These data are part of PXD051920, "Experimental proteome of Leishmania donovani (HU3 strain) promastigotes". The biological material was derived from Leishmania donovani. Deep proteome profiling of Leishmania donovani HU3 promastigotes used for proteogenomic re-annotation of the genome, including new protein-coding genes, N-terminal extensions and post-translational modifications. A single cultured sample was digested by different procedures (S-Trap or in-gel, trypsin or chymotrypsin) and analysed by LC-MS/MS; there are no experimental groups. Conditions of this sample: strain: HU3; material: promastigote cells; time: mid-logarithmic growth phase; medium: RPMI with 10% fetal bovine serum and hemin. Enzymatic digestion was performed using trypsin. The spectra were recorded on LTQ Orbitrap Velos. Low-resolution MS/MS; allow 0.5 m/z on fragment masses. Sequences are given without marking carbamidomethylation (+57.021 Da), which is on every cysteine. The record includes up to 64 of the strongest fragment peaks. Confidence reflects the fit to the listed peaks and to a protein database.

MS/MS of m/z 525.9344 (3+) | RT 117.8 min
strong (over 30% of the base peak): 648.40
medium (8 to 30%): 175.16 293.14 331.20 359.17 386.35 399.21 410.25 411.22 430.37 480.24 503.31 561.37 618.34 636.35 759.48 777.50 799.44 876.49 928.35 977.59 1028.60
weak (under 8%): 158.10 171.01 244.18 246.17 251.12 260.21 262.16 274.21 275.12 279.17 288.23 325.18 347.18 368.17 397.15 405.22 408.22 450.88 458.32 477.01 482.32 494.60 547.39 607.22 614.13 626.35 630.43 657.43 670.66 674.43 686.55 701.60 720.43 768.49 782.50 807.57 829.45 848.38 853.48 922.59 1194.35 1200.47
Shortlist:
  GVGHGIDYESMVAIK (very high, 99%)
Calculated mass: 1574.7763 Da; Precursor error: +3.2 ppm; Matched intensity: 45%; Backbone bonds with an ion: 8 of 14; Source protein: Isopentenyl-diphosphate delta-isomerase (Type II), putative (CGC20_14125, A0A3Q8IQB4); Residues: 203-217; Organism: Leishmania donovani; Precursor neutral mass: 1574.781 Da; Residues whose order the peaks leave open: G1-G5, I6-D7, I14-K15
Fragment ions: 260.21: y2; 331.20: y3; 430.37: y4; 561.37: y5; 648.40: y6; 777.50: y7; 408.22: b5; 636.35: b7; 799.44: b8; 928.35: b9; 630.43: y6-H2O; 759.48: y7-H2O; 503.31: b6-H2O; 618.34: b7-H2O